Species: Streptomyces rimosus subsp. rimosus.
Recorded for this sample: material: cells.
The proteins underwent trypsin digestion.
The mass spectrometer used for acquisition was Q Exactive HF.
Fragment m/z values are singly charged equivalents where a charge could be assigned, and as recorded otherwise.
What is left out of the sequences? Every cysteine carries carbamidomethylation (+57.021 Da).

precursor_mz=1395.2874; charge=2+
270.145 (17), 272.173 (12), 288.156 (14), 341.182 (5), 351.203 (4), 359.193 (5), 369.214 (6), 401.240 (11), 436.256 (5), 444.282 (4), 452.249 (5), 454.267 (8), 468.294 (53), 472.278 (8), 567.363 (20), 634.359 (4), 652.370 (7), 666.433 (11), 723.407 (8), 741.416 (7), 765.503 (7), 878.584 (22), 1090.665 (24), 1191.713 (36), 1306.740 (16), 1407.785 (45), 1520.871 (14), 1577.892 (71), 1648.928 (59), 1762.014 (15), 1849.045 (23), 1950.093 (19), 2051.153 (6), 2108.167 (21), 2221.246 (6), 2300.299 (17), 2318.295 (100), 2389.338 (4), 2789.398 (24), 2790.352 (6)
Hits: {"STVLAPLGTTSLAGLTDTPDLVVVPVPR": "confident, 99%"}
Theoretical neutral mass: 2788.5586 Da | Bonds covered: 22 of 27 | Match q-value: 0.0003 | Organism: Streptomyces rimosus | Measured neutral mass: 2788.560 Da | Residues the ladder does not order: S1-V3, P19-D20, P25-V26, P27-R28
Fragment ions: 2318.295 y23; 1577.892 y15; 1648.928 y16; 468.294 y4; 1407.785 y13; 1191.713 y11; 1090.665 y10; 1849.045 y18; 878.584 y8; 2108.167 y21; 567.363 y5; 1950.093 y19; 2300.299 y23-H2O; 270.145 b3-H2O; 1306.740 y12; 1762.014 y17; 288.156 b3; 1520.871 y14; 272.173 y2; 666.433 y6; 401.240 b4; 454.267 b5-H2O; 472.278 b5; 765.503 y7; 2221.246 y22; 2051.153 y20; 369.214 int PLGT; 444.282 a5; 2389.338 y24